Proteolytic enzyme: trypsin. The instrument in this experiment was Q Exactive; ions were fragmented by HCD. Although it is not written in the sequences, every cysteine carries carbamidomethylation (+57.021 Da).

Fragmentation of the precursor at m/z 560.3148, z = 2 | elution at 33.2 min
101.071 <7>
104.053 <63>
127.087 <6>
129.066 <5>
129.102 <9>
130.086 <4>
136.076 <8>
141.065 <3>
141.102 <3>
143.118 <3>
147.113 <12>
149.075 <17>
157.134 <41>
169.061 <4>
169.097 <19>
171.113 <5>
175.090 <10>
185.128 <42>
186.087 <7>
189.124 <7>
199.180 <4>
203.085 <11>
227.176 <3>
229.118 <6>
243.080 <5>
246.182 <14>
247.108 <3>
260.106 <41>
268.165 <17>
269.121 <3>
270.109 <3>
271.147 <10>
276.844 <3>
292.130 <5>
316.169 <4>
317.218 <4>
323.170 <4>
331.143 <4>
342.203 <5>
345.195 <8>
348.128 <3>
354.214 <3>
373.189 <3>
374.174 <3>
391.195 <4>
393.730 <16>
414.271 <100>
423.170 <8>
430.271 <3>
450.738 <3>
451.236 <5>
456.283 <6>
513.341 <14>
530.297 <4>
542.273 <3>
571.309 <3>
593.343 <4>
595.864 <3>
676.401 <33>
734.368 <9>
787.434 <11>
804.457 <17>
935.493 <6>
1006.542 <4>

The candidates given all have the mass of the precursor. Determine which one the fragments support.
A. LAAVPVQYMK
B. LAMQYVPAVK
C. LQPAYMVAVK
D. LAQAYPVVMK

LAMQYVPAVK (B).

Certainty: 99%
Interpreted peaks:
101.071	Imm-Q
104.053	Imm-M
129.102	y1-H2O
130.086	y1-NH3
136.076	Imm-Y
141.102	PA-CO internal
143.118	AV-CO internal
147.113	y1
157.134	a2
169.097	PA internal
171.113	AV internal
175.090	AM-CO internal
185.128	b2
203.085	AM internal
246.182	y2
260.106	MQ internal
268.165	VPA internal
292.130	QY internal
316.169	b3
317.218	y3
331.143	AMQ internal
391.195	QYV internal
414.271	y4
423.170	MQY internal
513.341	y5
676.401	y6
787.434	y7-NH3
804.457	y7
935.493	y8
1006.542	y9